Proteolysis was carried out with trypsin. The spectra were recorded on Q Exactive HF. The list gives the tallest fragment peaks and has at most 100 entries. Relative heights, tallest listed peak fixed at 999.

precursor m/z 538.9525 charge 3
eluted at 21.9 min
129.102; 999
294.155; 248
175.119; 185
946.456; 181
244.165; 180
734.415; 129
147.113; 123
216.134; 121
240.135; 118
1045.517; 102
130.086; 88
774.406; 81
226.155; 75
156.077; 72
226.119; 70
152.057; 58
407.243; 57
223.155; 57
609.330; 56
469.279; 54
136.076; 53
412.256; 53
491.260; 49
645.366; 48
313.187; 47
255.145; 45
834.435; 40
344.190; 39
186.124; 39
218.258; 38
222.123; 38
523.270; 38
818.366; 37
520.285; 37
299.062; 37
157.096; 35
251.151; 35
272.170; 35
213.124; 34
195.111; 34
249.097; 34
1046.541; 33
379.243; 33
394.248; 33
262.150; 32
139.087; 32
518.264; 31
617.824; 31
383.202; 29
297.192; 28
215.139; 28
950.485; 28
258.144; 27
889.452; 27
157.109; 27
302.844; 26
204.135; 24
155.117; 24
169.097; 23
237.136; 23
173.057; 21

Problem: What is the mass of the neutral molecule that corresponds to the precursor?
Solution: Neutral mass = 3 × (m/z − 1.00728) = 1613.836 Da.

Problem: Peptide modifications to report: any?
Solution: Nope.

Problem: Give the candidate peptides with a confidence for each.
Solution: KEPSKVGDESARPSK 98%

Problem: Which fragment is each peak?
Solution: y1-H2O = 129.102, y9 = 946.456, y1 = 147.113, y2-H2O = 216.134, b2-H2O = 240.135, y10 = 1045.517, y1-NH3 = 130.086, y7 = 774.406, y4-H2O = 469.279, internal PSKV = 412.256, y6 = 645.366, y3-H2O = 313.187, y10²⁺ = 523.270, y3-H2O²⁺ = 157.096, b2 = 258.144, b3-H2O²⁺ = 169.097

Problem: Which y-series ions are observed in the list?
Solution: y1, y6, y7, y9 and y10.